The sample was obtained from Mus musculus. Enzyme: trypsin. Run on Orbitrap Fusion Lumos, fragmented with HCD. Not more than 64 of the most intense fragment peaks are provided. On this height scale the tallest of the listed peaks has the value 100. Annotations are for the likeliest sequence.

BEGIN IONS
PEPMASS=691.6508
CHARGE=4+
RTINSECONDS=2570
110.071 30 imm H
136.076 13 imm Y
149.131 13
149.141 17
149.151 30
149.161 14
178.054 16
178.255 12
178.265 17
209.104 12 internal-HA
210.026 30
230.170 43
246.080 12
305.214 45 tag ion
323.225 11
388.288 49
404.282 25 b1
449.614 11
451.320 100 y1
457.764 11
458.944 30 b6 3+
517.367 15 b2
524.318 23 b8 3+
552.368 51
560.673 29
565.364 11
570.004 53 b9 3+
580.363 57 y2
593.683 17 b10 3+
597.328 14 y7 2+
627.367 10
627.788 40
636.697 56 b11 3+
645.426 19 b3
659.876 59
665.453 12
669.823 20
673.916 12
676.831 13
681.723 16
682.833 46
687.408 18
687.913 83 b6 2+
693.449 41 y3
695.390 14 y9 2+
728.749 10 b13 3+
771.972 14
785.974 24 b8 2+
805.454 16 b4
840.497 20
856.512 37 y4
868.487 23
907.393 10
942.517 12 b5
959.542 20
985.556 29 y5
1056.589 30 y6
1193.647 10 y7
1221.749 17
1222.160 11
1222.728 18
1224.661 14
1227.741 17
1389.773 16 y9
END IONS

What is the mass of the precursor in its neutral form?
Taking the proton mass 1.00728 off the m/z and then multiplying by 4 gives 2762.574 Da.

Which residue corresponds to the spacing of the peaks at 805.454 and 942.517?
The gap equals 137.063 and corresponds to histidine (H), which has a residue mass of 137.059.

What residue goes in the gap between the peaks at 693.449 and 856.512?
A difference of 163.063 is observed; it matches tyrosine (Y), residue mass 163.063.

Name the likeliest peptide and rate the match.
(tmtpro)-VLQC(cam)HK(tmtpro)PVHAEYLEK(tmtpro) (0.99)

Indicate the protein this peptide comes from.
Diphosphoinositol polyphosphate phosphohydrolase 2 (Nudt4, Q8R2U6), residues 127 to 141 (other genes whose proteins hold it: 1).

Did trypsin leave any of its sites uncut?
Zero.

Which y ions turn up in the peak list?
y1, y2, y3, y4, y5, y6, y7 and y9.